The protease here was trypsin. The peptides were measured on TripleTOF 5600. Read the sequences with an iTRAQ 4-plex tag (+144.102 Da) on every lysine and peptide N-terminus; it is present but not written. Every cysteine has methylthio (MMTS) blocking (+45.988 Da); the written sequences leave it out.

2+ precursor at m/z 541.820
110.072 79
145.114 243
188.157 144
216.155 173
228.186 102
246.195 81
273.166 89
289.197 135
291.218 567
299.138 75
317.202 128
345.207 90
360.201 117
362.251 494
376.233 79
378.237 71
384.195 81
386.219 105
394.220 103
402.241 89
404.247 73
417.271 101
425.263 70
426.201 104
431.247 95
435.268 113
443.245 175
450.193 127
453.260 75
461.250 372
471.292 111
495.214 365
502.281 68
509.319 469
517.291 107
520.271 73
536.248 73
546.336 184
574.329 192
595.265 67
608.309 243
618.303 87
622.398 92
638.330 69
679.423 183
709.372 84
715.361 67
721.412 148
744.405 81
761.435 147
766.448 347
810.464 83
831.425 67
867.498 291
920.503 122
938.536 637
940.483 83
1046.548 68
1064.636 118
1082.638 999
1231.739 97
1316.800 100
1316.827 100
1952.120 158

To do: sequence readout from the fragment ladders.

The neutral mass of the precursor (m/z 541.820, 2+) is 1081.625 Da.

y ions in order from the C-terminus, measured from water plus a proton (19.018):
y1 291.218: +272.200 = K(+144.10)
y2 362.251: +71.033 = A
y3 509.319: +147.068 = F
y4 622.398: +113.079 = L/I
y5 679.423: +57.025 = G
y6 766.448: +87.025 = S
y7 867.498: +101.050 = T
The gap from the last y ion to the whole peptide (MH+) is 215.13, which corresponds to A with the terminal +144.10

b series from the N-terminal end, starting value H+ (1.007):
b 461.250: +460.243 = unidentified residues
b 574.329: +113.079 = L/I
b 721.412: +147.083 = F
The whole peptide (MH+ - H2O) lies 343.21 above the last b ion, matching unidentified residues

For the matched peptide, ATSGLFAK, the calculated mass is 1081.638 Da. The steps do not tell L from I, so the letters chosen there are not shown by the ladders.

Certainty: 0.99
Ions assigned:
* 1082.638 = parent
* 291.218 = y1
* 362.251 = y2
* 509.319 = y3
* 461.250 = b4
* 766.448 = y6
* 867.498 = y7
* 574.329 = b5
* 546.336 = a5
* 679.423 = y5
* 443.245 = b4-H2O
* 721.412 = b6
* 289.197 = a2
* 386.219 = b3-H2O
* 622.398 = y4
* 376.233 = a3